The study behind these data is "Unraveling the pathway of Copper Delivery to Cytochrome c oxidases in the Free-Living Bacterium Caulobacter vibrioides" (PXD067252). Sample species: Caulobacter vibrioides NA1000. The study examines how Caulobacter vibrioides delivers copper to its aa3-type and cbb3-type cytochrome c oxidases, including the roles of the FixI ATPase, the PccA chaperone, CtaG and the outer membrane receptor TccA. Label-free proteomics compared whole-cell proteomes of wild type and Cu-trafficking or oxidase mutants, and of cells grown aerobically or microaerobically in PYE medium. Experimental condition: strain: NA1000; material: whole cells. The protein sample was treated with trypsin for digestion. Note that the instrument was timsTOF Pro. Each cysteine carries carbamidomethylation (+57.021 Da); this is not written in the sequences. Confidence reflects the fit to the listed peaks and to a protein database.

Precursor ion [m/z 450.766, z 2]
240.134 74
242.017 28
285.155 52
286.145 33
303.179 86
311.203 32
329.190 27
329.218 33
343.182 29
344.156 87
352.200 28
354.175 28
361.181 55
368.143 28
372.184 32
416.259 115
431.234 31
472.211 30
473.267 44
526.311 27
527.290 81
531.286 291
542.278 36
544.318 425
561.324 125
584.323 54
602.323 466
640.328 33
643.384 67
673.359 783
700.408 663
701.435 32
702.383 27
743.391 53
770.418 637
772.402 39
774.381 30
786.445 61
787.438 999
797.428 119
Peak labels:
240.13  b3-H2O
285.16  GVQ internal
303.18  y2
372.18  SGVQ internal
416.26  y3
526.31  y4-H2O
527.29  y4-NH3
544.32  y4
643.38  y5
700.41  y6
770.42  y7-NH3
787.44  y7
Shortlist:
1. ISGVQIQR, almost certain, 99%
Elemental formula: C38H69N13O12
Explained intensity: 55%
Backbone bonds with an ion: 6 of 7
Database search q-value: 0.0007
Source protein: TonB-dependent receptor (CCNA_01021, A0A0H3C6A4)
Taxon: Caulobacter vibrioides
Observed mass: 899.517 Da
Order not shown by the fragments: Q7-R8
Looks chimeric with: MPAAGLADR (2+), giving y3 361.18, y5 531.29, y6 602.32, y7 673.36